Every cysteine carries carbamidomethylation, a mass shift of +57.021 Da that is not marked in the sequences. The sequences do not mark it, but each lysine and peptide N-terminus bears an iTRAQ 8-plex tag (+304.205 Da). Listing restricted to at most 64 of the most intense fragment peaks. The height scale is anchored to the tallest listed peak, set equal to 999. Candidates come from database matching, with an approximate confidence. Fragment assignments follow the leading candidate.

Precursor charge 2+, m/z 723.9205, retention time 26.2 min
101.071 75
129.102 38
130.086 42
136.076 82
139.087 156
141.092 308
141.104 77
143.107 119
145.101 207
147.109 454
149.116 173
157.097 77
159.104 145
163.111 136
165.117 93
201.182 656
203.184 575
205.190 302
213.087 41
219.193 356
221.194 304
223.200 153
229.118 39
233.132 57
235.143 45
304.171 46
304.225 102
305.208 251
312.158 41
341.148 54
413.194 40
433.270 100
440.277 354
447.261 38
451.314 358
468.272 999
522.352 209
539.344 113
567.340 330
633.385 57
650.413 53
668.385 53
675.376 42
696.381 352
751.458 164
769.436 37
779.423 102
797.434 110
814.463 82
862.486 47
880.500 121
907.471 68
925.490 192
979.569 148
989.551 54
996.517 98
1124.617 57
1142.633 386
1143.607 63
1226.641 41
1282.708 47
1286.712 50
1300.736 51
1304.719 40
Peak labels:
| m/z | ion |
|---|---|
| 451.314 | y1 |
| 522.352 | y2 |
| 650.413 | y3 |
| 751.458 | y4 |
| 880.500 | y5 |
| 979.569 | y6 |
| 468.272 | b1 |
| 567.340 | b2 |
| 696.381 | b3 |
| 797.434 | b4 |
| 925.490 | b5 |
| 996.517 | b6 |
| 633.385 | y3-NH3 |
| 862.486 | y5-H2O |
| 779.423 | b4-H2O |
| 907.471 | b5-H2O |
| 440.277 | a1 |
| 539.344 | a2 |
| 668.385 | a3 |
| 769.436 | a4 |
| 101.071 | imm. Q |
| 136.076 | imm. Y |
| 305.208 | whole tag |
Ranking:
1. YVETQAK, very strong, 99%
Chemical formula: C51[13C]14H107N15[15N]2O19
Precursor mass error: -5.2 ppm
Explained intensity: 43%
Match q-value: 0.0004
From protein: Eukaryotic translation initiation factor 3 subunit K (EIF3K, A0A8C2R6H3)
Taxon: Capra hircus
Precursor neutral mass: 1445.826 Da
Stretches of unproven order: none

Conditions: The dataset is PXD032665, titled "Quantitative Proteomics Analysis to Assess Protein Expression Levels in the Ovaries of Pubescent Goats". The sample derives from Capra hircus. Sample conditions: strain: Anhui white goat; material: ovary; itraq mix: prepubertal and pubertal ovaries. Digested with trypsin. The instrument was Q Exactive HF.